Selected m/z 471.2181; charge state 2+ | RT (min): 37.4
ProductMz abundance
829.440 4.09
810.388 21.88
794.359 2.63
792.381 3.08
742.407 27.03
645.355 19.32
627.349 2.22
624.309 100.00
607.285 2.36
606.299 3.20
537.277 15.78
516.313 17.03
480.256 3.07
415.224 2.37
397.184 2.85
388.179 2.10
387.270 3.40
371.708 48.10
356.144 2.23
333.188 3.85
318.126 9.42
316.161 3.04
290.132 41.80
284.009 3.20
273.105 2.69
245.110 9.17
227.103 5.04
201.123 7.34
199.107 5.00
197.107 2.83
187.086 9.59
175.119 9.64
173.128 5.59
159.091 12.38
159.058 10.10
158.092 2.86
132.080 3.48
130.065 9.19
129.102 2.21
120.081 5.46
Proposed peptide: MWSGFSAR, 99%
Formula: C42H60N12O11S
Monoisotopic mass: 940.4225 Da
Mass error: -0.9 ppm
Peak identities: immonium F = 120.081 | y1-NH3 = 158.092 | immonium W = 159.091 | y1 = 175.119 | a2 = 290.132 | y3-NH3 = 316.161 | b2 = 318.126 | y3 = 333.188 | y7-NH3++ = 397.184 | y4 = 480.256 | y5 = 537.277 | y6-H2O = 606.299 | y6-NH3 = 607.285 | y6 = 624.309 | y7-H2O = 792.381 | y7 = 810.388

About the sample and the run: Sample origin: Homo sapiens. The method of fragmentation was HCD.